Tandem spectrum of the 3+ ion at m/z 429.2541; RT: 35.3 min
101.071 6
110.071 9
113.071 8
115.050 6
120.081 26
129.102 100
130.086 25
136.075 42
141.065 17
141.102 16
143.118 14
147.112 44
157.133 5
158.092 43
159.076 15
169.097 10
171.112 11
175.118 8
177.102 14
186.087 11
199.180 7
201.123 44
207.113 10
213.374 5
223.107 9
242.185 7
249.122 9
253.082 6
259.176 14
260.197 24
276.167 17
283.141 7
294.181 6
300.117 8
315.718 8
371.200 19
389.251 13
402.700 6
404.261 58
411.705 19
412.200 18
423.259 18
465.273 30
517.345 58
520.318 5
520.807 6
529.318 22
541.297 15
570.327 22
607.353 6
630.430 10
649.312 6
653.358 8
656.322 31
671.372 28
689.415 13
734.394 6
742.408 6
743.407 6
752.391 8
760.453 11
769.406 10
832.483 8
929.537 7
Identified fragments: {"147.112": "y1", "404.261": "y3", "517.345": "y4", "259.176": "y4 2+", "630.430": "y5", "315.718": "y5 2+", "832.483": "y7", "929.537": "y8", "465.273": "y8 2+", "529.318": "y9 2+", "541.297": "b5", "656.322": "b6", "769.406": "b7", "570.327": "b10 2+", "129.102": "y1-H2O", "130.086": "y1-NH3", "520.318": "y9-H2O 2+", "520.807": "y9-NH3 2+", "201.123": "a2", "242.185": "int(IK)", "300.117": "int(PSD)"}
Leading candidate: DIKPSDIITRK (confidence 99%)
Mods: none | Formula: C56H100N16O18 | Error: +0.2 ppm | Bonds covered: 8 of 10 | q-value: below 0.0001 | Neutral mass: 1284.740 Da | Order not fixed by the main ion series: D1-I2, T9-R10

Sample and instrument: In terms of species, the sample is from Maribacter sp. MAR_2009_72. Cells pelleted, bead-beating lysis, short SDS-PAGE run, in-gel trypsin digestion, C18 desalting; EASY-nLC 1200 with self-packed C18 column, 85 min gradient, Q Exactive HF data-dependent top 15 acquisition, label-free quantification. The sample: strain: MAR_2009_72 (DSM 29384); material: cells; medium: HaHa_100V with 0.3 g/L casamino acids; treatment: galactose; dose: 2 g/L; time: harvest at OD600 0.25. Cleaved with trypsin. These are HCD spectra acquired on Q Exactive HF.